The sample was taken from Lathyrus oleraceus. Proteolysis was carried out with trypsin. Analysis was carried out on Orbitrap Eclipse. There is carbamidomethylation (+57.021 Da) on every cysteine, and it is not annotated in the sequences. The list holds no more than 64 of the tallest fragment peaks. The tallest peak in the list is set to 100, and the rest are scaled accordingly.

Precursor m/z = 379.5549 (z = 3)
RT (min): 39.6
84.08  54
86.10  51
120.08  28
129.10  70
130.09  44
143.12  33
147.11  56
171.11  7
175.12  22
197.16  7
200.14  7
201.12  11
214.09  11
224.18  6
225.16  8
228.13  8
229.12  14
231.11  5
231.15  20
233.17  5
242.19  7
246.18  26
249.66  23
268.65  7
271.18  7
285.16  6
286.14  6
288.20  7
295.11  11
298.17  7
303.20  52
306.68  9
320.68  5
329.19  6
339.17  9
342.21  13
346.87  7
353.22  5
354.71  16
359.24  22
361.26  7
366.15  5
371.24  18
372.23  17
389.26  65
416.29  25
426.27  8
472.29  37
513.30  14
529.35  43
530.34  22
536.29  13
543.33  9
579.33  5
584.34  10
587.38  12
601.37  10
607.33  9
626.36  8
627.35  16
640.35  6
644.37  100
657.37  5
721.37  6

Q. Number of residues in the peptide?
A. 10 amino acid residues.

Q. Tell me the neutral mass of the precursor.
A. In daltons, 1135.643, from (m/z − 1.00728) × 3.

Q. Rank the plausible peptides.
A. KLFM[Oxidation]ANIGVK, 99%

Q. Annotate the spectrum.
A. 129.10 -> y1-H2O+, 389.26 -> b3+, 147.11 -> y1+, 84.08 -> K-NH3 immonium, 303.20 -> y3+, 86.10 -> L/I immonium, 130.09 -> y1-NH3+, 472.29 -> b4-CH4SO+, 143.12 -> IG-CO internal, 120.08 -> F immonium, 246.18 -> y2+, 416.29 -> y4+, 371.24 -> b3-H2O+, 372.23 -> b3-NH3+, 513.30 -> y5-NH3+, 536.29 -> b4+, 295.11 -> FM[Oxidation] internal, 584.34 -> y6-NH3+, 601.37 -> y6+, 607.33 -> b5+, 543.33 -> b5-CH4SO+, 228.13 -> NI internal, 225.16 -> b2-NH3+, 361.26 -> a3+, 171.11 -> IG internal, 268.65 -> b4++, 242.19 -> b2+, 200.14 -> NI-CO internal, 224.18 -> b2-H2O+, 721.37 -> b6+, 285.16 -> NIG internal, 657.37 -> b6-CH4SO+, 366.15 -> FM[Oxidation]A internal, 579.33 -> a5+

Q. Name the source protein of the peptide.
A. Uncharacterized protein (KIW84_057006, A0A9D5AHJ7, Pisum sativum), residues 112 to 121.

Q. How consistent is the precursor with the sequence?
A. We calculate m/z 379.5547, so the error is +0.5 ppm.

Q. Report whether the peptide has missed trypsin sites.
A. The count is 1, after K1.